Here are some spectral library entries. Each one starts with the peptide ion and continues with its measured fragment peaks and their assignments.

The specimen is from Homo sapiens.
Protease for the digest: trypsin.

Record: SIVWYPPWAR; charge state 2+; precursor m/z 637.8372
1. 173.137 (1.5)
2. 201.121 (3.7) b2
3. 258.159 (4.9) int. VW-CO
4. 286.154 (7.5) int. VW
5. 300.194 (1.6) b3
6. 305.126 (2.6)
7. 350.153 (3.0)
8. 359.209 (1.7)
9. 385.649 (1.6)
10. 427.233 (2.7)
11. 442.253 (2.8)
12. 458.277 (4.1) a4
13. 467.261 (1.8)
14. 486.270 (11.8) b4
15. 490.243 (1.8)
16. 495.875 (2.1)
17. 502.267 (1.7)
18. 519.235 (1.7)
19. 523.648 (1.8)
20. 529.292 (7.6) y4
21. 530.630 (1.6)
22. 549.187 (1.5)
23. 597.314 (1.6)
24. 604.318 (2.0)
25. 606.338 (2.3)
26. 609.315 (2.5) y5-NH3
27. 626.340 (100.0) y5
28. 631.334 (1.7) b5-H2O
29. 632.322 (2.0)
30. 649.340 (7.9) b5
31. 703.364 (1.6)
32. 726.373 (2.0)
33. 789.378 (1.6)
34. 789.404 (41.1) y6
35. 789.443 (1.8)
36. 942.532 (1.6)
37. 975.487 (31.1) y7
38. 976.525 (2.7)
39. 1037.510 (1.7)
40. 1074.551 (7.6) y8
ID confidence: confident, 99%

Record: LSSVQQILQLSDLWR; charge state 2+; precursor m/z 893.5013
1. 341.216 (22.8)
2. 361.197 (13.5) y2
3. 369.212 (18.1) b4-H2O
4. 474.280 (14.9) y3
5. 497.264 (17.3)
6. 515.286 (15.4) b5
7. 569.331 (16.9)
8. 589.308 (27.0) y4
9. 625.330 (14.4) b6-H2O
10. 640.368 (22.7)
11. 643.342 (49.9) b6
12. 670.358 (12.8)
13. 676.341 (56.2) y5
14. 738.418 (20.6) b7-H2O
15. 756.426 (45.8) b7
16. 789.423 (24.5) y6
17. 789.433 (28.1)
18. 817.363 (10.0)
19. 869.514 (19.9) b8
20. 874.445 (12.2)
21. 917.487 (61.3) y7
22. 997.568 (15.5) b9
23. 1030.569 (100.0) y8
24. 1097.513 (12.7)
25. 1143.654 (45.0) y9
26. 1184.548 (19.4)
27. 1218.605 (17.0)
28. 1271.704 (13.0) y10
29. 1272.714 (22.7)
30. 1347.646 (11.2)
31. 1355.617 (16.1)
32. 1382.762 (10.9) y11-NH3
33. 1399.772 (18.5) y11
34. 1409.577 (11.0)
35. 1445.629 (13.6)
36. 1504.657 (13.4)
37. 1767.960 (25.7)
38. 1784.990 (53.6)
39. 1785.804 (10.0)
40. 1788.846 (10.2)
ID confidence: confident, 99%

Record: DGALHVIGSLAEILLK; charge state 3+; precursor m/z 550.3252
1. 247.615 (4.6)
2. 265.094 (4.5)
3. 312.158 (6.2)
4. 314.167 (13.1)
5. 340.700 (6.7)
6. 373.280 (12.7) y3
7. 391.869 (5.3)
8. 415.043 (6.2)
9. 419.639 (4.8)
10. 427.255 (9.4) int. LAEI
11. 446.127 (7.2)
12. 466.239 (6.2) a5
13. 467.246 (7.3)
14. 473.756 (5.1)
15. 475.955 (5.1)
16. 476.256 (5.1)
17. 486.364 (11.6) y4
18. 487.368 (13.0)
19. 494.236 (24.4) b5
20. 495.256 (7.2)
21. 512.975 (5.1)
22. 513.353 (5.8)
23. 548.281 (5.2)
24. 565.311 (13.5) a6
25. 567.930 (5.1)
26. 571.307 (7.8)
27. 593.302 (37.5) b6
28. 597.393 (5.4) y5-H2O
29. 614.276 (5.9)
30. 615.404 (35.0) y5
31. 686.445 (100.0) y6
32. 706.386 (15.1) b7
33. 763.415 (13.9) b8
34. 799.534 (11.4) y7
35. 832.435 (17.5) b9-H2O
36. 850.438 (24.7) b9
37. 943.584 (20.2) y9
38. 973.505 (5.1)
39. 1056.688 (5.8)
40. 1444.077 (5.6)
ID confidence: confident, 99%